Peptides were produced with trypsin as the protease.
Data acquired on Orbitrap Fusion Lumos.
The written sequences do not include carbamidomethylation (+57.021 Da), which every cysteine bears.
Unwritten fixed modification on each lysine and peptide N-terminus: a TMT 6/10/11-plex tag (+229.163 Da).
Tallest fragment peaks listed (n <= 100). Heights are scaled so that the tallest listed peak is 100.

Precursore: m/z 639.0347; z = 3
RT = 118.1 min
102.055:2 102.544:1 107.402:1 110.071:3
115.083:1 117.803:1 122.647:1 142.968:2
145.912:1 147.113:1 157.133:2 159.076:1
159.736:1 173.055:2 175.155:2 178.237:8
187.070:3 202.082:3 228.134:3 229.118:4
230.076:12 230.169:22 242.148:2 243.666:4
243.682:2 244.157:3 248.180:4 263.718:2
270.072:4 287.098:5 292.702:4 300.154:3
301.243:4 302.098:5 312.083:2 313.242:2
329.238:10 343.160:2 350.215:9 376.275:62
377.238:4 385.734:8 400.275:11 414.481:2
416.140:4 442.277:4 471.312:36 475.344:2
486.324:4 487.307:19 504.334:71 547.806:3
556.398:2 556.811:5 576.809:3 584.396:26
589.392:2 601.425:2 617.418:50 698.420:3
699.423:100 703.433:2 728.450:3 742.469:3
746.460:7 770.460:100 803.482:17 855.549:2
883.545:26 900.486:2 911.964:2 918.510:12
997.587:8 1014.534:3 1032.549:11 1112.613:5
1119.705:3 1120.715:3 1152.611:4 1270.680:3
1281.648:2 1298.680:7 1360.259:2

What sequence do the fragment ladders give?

Taking the precursor at m/z 639.0347 with its charge of 3+, we get a neutral mass of 1914.082 Da.

The y series goes from the C-terminus, and its starting value is water plus a proton (19.018):
y1 376.275: +357.257 = K(+229.16)
y2 504.334: +128.059 = Q
y3 617.418: +113.084 = L/I
y4 746.460: +129.042 = E
y5 803.482: +57.022 = G
y6 918.510: +115.028 = D
y7 1032.549: +114.039 = N
Taking the last y ion from MH+ leaves 882.54 = a gap that this step does not resolve

Starting from a proton (1.007), the b series reads from the N-terminus:
b1 329.238: +328.231 = V with the terminal +229.16
b2 400.275: +71.037 = A
b3 471.312: +71.037 = A
b4 584.396: +113.084 = L/I
b5 699.423: +115.027 = D
b6 770.460: +71.037 = A
b7 883.545: +113.085 = L/I
b8 997.587: +114.042 = N
b9 1112.613: +115.026 = D
b(n) 1298.680: +186.067 = a mass that would fit W, or A + D, or E + G
The last b ion falls 598.40 short of MH+ minus water, which corresponds to a gap that this step does not resolve

matched_peptide = VAAIDALNDGELQK; calculated_mass = 1914.083 Da. The ladders do not distinguish L from I.

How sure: 0.99
Peak annotations:
ion	m/z
y1 +K	376.275
y2 +Q	504.334
y3 +L	617.418
y4 +E	746.460
y5 +G	803.482
y6 +D	918.510
y7 +N	1032.549
b1 +V	329.238
b2 +A	400.275
b3 +A	471.312
b4 +I	584.396
b5 +D	699.423
b6 +A	770.460
b7 +L	883.545
b8 +N	997.587
b9 +D	1112.613
b11 +GE	1298.680
y2-18	486.324
y2-17	487.307
y2-17(2+)	244.157
y4-18	728.450
y7-18	1014.534
b10-17	1152.611
b11-17	1281.648
a1	301.243
a4	556.398
a6	742.469
a7	855.549
a11	1270.680
internal DA-28	159.076
internal DG	173.055
internal DA	187.070
internal ND-28	202.082
internal LN	228.134
internal ID	229.118
internal ND	230.076
internal LQ	242.148
internal NDG	287.098
internal AID	300.154
internal DGE	302.098
internal LND	343.160
internal NDGE	416.140
Imm-E	102.055
tag ion	230.169